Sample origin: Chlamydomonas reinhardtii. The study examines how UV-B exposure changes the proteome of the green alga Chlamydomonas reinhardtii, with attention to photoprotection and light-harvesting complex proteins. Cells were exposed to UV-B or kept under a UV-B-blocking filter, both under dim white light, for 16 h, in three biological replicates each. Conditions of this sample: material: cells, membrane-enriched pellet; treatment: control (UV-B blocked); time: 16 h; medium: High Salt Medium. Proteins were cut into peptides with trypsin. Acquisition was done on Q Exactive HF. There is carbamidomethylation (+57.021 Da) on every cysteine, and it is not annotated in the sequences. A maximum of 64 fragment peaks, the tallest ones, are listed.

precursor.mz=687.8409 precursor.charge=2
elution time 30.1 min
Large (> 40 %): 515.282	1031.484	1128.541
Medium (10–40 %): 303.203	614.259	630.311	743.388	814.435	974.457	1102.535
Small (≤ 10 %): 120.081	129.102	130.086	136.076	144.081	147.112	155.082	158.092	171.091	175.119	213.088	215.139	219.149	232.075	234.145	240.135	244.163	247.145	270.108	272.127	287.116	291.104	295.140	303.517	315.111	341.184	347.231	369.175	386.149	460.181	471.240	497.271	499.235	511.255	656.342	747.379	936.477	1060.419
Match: FVPGCALDPDGVK
Probability: 99%
Modified residues: only the fixed ones; Molecular formula: C61H95N15O19S; Calculated monoisotopic mass: 1373.6649 Da; Precursor mass error: +1.7 ppm; Explained intensity: 84%; Bond coverage: 9 of 12; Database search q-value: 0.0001; Taxon: Chlamydomonas reinhardtii
Assignments: Imm-F at 120.081, y1-H2O at 129.102, y1-NH3 at 130.086, y1 at 147.112, internal PG at 155.082, internal DP at 213.088, a2 at 219.149, internal CA at 232.075, b2 at 247.145, internal PDG at 270.108, y3 at 303.203, internal PGC at 315.111, internal PDGV at 369.175, internal PGCA at 386.149, y5-H2O at 497.271, internal PGCAL at 499.235, y5 at 515.282, internal PGCALD at 614.259, y6 at 630.311, y7 at 743.388, y8 at 814.435, y9 at 974.457, y10 at 1031.484, y11 at 1128.541